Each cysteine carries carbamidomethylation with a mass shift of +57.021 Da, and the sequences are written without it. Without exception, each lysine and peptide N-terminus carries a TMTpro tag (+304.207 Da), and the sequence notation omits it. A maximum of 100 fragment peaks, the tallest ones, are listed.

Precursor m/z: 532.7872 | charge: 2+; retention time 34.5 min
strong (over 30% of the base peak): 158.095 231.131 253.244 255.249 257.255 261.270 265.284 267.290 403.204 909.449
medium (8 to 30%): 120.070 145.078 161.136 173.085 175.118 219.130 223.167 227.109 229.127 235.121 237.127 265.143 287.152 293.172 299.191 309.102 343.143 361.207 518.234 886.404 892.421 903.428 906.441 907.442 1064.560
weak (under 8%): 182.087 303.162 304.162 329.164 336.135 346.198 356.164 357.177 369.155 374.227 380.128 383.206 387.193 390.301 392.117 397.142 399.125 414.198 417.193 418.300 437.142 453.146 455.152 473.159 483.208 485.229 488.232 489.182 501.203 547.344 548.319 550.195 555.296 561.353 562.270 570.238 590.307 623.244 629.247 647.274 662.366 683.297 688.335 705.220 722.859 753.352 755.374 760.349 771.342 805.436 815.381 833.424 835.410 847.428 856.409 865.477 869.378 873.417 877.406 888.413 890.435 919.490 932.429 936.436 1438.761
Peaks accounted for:
158.095,y1-NH3
175.118,y1
390.301,a1
403.204,y4
418.300,b1
501.203,y5-NH3
518.234,y5
547.344,b2
647.274,y6
662.366,b3
805.436,a5
833.424,b5
873.417,b6-NH3
1064.560,precursor
Assignment: IEDGNGR, highly likely, 90%
Modified residues: only the fixed ones
Elemental formula: C37[13C]7H74N12[15N]2O16
Theoretical neutral mass: 1063.5583 Da
Mass error: +1.5 ppm
Explained intensity: 12%
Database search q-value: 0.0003
Stretches of unproven order: G4-N5

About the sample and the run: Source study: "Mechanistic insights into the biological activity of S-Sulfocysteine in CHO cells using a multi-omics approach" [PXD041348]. Sample origin: Cricetulus griseus. Recorded for this sample: run type: fraction series; strain: CHO-K1 GS; material: cells; extract: tryptic peptides, high pH reversed-phase fraction; fraction: fraction 1. The digestion used trypsin. Which instrument? timsTOF Pro.